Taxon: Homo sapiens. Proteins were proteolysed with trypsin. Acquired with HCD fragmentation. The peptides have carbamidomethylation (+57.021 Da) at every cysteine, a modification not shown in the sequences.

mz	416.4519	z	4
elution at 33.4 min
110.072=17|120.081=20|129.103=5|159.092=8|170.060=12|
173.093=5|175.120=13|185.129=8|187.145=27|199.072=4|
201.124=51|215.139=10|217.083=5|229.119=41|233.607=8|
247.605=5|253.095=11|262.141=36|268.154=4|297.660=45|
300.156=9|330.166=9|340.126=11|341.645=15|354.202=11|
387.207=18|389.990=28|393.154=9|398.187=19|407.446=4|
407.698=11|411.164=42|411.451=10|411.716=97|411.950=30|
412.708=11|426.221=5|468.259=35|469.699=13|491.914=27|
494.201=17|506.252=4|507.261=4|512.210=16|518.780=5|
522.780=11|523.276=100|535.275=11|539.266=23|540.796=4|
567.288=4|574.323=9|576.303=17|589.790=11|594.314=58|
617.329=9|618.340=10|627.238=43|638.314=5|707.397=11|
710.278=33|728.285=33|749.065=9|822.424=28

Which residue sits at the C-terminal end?
The residue is arginine (R).

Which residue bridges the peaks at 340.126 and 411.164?
The separation is 71.038, consistent with alanine (A) at residue mass 71.037.

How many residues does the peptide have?
It has 15 residues.

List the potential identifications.
1. HDSATDTIDIAPNHR	99%

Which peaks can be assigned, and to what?
y1+ 175.12, y3+ 426.22, y4+ 523.28, y4++ 262.14, y5+ 594.31, y5++ 297.66, y6+ 707.40, y6++ 354.20, y7+ 822.42, y7++ 411.72, y8++ 468.26, y9++ 518.78, b2+ 253.10, b3+ 340.13, b4+ 411.16, b5+ 512.21, b6+ 627.24, b7+ 728.29, y4-NH3+ 506.25, y10-H2O++ 567.29, b4-H2O+ 393.15, b5-H2O+ 494.20, b5-H2O++ 247.61, b7-H2O+ 710.28, b9-H2O++ 469.70, precursor-H2O++++ 411.95, int AT 173.09, int IA 185.13, int TI-CO 187.15, int TD-H2O 199.07, int ID-CO 201.12, int TI 215.14, int TD 217.08, int ID 229.12, int DIA 300.16, int DTI 330.17, imm. H 110.07

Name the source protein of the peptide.
TGF-beta receptor type-1 (TGFBR1, P36897), residues 358 to 372.

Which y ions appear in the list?
y1, y3, y4, y5, y6, y7, y8 and y9.